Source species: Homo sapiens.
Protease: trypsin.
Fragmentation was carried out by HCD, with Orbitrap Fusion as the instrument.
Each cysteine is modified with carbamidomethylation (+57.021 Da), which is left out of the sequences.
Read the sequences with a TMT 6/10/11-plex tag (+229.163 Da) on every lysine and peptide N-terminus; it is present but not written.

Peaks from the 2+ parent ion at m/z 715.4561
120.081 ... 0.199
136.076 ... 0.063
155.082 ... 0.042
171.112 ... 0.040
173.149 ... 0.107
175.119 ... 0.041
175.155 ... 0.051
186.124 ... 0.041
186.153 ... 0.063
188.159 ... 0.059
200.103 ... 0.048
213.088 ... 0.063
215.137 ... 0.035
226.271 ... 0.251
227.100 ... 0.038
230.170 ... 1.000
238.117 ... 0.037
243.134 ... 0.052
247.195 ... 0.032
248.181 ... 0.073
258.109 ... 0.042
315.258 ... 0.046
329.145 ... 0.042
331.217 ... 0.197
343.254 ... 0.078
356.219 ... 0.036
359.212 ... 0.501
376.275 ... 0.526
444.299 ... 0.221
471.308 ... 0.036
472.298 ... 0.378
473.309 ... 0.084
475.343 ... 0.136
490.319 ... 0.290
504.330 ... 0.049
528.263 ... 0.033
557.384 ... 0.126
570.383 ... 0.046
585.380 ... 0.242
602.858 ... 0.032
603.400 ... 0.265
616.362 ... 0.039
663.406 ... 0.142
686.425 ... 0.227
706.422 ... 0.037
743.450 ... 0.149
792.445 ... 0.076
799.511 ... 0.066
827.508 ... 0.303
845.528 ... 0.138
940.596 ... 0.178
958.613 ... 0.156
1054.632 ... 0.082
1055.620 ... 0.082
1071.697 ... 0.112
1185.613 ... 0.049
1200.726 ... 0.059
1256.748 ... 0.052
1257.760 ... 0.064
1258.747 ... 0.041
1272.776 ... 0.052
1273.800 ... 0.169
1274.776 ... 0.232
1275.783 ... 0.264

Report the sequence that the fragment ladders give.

The 2+ precursor ion, m/z 715.4561, has neutral mass 1428.898 Da.

Beginning at water plus a proton (19.018), read the y ions from the C-terminus:
y1 376.275: +357.257 = K(+229.16)
y2 504.330: +128.055 = Q
y3 603.400: +99.070 = V
y5 845.528: +242.128 = a mass that would fit E + L/I
y6 958.613: +113.085 = L/I
y7 1071.697: +113.084 = L/I
Between the last y ion and the whole peptide (MH+): 358.21 = E with the terminal +229.16

b series (read from the N-terminus; start 1.007, a proton):
b1 359.212: +358.205 = E with the terminal +229.16
b2 472.298: +113.086 = L/I
b3 585.380: +113.082 = L/I
b5 827.508: +242.128 = a mass that would fit E + L/I
b7 1054.632: +227.124 = a mass that would fit A + R, or L/I + N, or Q + V
Spacing between the final b ion and MH+ minus water: 357.26 = K(+229.16)

Result: ELL[gap 242.128]VQK, incomplete where a mass is shown. Read L as L or I.

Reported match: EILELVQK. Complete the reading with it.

- EL: calculated 242.127, observed 242.128
Calculated mass 1428.896 Da; observed 1428.898 Da.

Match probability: 95%
Matched peaks: int. LE-CO = 215.137 | intact tag = 230.170 | int. LE = 243.134 | a1 = 331.217 | int. ILE = 356.219 | b1 = 359.212 | y1 = 376.275 | a2 = 444.299 | b2 = 472.298 | y2 = 504.330 | a3 = 557.384 | b3 = 585.380 | y3 = 603.400 | a5 = 799.511 | b5 = 827.508 | y5 = 845.528 | y6-H2O = 940.596 | y6 = 958.613 | b7 = 1054.632 | y7 = 1071.697